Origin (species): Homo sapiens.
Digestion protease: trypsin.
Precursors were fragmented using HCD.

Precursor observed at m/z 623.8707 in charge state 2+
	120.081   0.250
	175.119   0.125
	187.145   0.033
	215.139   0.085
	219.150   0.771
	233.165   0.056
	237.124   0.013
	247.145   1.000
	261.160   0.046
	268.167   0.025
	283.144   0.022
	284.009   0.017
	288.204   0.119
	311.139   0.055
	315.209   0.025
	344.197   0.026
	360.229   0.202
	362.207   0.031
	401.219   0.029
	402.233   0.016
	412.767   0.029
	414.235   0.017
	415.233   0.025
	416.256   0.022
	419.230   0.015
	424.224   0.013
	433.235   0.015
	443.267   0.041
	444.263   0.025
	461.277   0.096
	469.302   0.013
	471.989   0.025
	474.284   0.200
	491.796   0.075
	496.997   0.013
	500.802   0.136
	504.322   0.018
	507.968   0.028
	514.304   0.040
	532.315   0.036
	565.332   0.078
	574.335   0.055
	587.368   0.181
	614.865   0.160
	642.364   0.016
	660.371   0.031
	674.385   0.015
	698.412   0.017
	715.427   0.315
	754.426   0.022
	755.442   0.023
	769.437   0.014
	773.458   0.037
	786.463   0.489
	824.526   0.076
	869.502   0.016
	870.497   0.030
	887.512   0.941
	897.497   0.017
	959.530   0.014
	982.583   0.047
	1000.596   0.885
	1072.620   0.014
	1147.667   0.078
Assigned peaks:
175.119  y1
288.204  y2
474.284  y3
587.368  y4
715.427  y5
786.463  y6
887.512  y7
444.263  y7^2+
1000.596  y8
500.802  y8^2+
1147.667  y9
574.335  y9^2+
247.145  b2
360.229  b3
461.277  b4
532.315  b5
660.371  b6
773.458  b7
959.530  b8
1072.620  b9
769.437  y6-NH3
869.502  y7-H2O
982.583  y8-H2O
491.796  y8-H2O^2+
565.332  y9-H2O^2+
443.267  b4-H2O
514.304  b5-H2O
642.364  b6-H2O
755.442  b7-H2O
219.150  a2
504.322  a5
614.865  prec-H2O^2+
187.145  internal-LT-CO
215.139  internal-LT
233.165  internal-FL-CO
261.160  internal-FL
344.197  internal-FLT-H2O
362.207  internal-FLT
414.235  internal-LTAQ
120.081  imm(F)
Possible identities:
#1 VFLTAQLWLR (almost certain, 99%)
Elemental formula: C61H95N15O13 | Theoretical neutral mass: 1245.7234 Da | Precursor error: +2.8 ppm | Bond coverage: 9 of 9 | Source protein: Large ribosomal subunit protein bL20m (MRPL20, Q9BYC9) | Species: Homo sapiens | Precursor neutral mass: 1245.727 Da